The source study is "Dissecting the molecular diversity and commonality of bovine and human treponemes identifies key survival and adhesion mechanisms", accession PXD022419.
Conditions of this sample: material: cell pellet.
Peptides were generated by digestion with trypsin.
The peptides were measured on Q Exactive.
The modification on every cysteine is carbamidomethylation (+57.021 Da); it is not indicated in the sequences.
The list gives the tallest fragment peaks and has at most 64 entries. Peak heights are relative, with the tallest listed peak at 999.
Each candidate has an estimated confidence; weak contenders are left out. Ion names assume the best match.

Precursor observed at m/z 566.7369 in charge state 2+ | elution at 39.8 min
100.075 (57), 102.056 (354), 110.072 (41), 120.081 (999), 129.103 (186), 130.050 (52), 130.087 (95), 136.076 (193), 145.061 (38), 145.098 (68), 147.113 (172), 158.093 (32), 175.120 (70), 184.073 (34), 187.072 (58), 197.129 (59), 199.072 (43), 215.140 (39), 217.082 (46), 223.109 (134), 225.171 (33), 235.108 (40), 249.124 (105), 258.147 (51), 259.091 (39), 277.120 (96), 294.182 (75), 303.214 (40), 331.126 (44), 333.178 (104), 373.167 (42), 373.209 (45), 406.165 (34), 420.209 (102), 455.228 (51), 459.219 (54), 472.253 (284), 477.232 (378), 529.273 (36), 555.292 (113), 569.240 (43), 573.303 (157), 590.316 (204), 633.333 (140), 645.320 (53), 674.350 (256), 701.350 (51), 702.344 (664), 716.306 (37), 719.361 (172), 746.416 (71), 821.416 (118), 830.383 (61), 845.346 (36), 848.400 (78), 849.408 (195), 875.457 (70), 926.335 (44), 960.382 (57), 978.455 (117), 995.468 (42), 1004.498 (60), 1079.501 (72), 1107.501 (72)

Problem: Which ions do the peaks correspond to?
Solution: 120.08 is imm F, 102.06 is imm E, 129.10 is y1-H2O+, 147.11 is y1+, 130.09 is y1-NH3+, 294.18 is y2+, 145.10 is a2+, 960.38 is y7+, 569.24 is y4+, 716.31 is y5+, 845.35 is y6+

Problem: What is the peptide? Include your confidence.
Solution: ATDEFCDFK 99%
Probably co-isolated: RLSDTEFEEIGSGEK (3+, m/z 566.28): 333.18 is y3+, 420.21 is y4+, 472.25 is b4+, 477.23 is y5+, 573.30 is b5+, 590.32 is y6+, 702.34 is b6+, 719.36 is y7+, 848.40 is y8+, 849.41 is b7+, 978.46 is b8+, 995.47 is y9+, 1107.50 is b9+